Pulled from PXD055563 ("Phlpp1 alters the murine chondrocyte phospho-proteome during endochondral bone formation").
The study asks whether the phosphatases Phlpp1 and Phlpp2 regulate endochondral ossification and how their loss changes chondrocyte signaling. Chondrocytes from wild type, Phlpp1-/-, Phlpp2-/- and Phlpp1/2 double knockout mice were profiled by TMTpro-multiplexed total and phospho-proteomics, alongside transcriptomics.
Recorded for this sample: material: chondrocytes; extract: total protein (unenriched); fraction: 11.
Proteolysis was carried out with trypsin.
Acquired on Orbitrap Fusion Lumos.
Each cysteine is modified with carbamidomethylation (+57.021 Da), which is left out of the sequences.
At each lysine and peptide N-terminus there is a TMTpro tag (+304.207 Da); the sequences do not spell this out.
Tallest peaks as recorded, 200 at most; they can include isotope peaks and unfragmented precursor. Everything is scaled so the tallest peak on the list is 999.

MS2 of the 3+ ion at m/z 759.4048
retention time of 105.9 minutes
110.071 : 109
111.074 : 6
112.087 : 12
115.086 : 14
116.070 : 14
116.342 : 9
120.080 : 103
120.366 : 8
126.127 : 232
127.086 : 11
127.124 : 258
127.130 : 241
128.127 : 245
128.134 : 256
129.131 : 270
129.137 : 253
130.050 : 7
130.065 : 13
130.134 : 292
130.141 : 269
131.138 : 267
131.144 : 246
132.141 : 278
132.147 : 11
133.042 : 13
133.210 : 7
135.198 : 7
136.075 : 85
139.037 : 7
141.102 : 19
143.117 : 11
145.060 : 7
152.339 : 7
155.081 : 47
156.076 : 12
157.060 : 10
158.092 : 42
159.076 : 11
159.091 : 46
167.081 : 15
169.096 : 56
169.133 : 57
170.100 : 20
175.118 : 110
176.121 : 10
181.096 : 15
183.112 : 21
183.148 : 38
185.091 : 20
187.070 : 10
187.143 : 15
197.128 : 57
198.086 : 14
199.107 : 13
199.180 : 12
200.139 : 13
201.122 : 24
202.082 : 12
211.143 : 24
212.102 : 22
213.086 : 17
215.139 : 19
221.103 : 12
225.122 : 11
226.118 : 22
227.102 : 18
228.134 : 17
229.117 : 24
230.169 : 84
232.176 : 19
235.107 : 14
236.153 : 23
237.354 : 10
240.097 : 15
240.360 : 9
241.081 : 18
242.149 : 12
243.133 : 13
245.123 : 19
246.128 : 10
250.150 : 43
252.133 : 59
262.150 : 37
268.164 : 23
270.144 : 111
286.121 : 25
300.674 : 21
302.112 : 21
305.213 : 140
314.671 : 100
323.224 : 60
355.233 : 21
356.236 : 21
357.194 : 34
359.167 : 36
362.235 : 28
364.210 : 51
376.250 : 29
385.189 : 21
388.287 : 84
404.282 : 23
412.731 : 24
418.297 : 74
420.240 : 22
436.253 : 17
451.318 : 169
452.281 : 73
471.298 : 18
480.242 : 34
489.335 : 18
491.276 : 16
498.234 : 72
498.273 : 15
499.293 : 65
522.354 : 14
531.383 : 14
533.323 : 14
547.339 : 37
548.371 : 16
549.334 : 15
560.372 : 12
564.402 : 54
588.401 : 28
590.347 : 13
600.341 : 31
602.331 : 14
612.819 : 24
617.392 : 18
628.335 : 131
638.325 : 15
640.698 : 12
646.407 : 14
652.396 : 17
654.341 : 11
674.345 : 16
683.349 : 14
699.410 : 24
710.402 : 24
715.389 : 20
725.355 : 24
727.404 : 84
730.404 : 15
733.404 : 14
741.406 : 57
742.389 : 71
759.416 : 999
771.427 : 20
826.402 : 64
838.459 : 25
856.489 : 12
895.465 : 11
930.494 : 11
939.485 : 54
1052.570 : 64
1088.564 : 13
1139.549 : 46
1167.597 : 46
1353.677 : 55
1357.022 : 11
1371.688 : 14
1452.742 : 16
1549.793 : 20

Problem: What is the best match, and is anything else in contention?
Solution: GHEVPVWDILTSNYVSR
Certainty: 99%

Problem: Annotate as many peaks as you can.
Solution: 130.134 reporter ion, 132.141 reporter ion, 129.131 reporter ion, 130.141 reporter ion, 131.138 reporter ion, 127.124 reporter ion, 128.134 reporter ion, 129.137 reporter ion, 131.144 reporter ion, 128.127 reporter ion, 127.130 reporter ion, 126.127 reporter ion, 305.213 whole tag, 628.335 b3, 175.118 y1, 110.071 imm. H, 314.671 b3²⁺, 136.075 imm. Y, 727.404 b4, 498.234 internal-PVWD, 499.293 b2, 826.402 y7, 1052.570 y9, 1353.677 y11, 939.485 y8, 364.210 b4²⁺, 159.091 imm. W, 1167.597 y10, 250.150 b2²⁺, 158.092 y1-NH3, 262.150 y2, 600.341 a3, 362.235 b1, 699.410 a4, 412.731 b5²⁺, 612.819 b8²⁺, 725.355 y6, 1549.793 y13, 245.123 y2-NH3, 471.298 a2, 1452.742 y12, 638.325 y5, 112.087 imm. R-NH3, 132.147 reporter ion, 176.121 y1+i, 111.074 imm. H+i

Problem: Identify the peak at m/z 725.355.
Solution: The peak at m/z 725.355 is y6: the last 6 residues (SNYVSR), charge 1+.

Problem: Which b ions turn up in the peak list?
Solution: b1, b2, b3, b4, b5 and b8.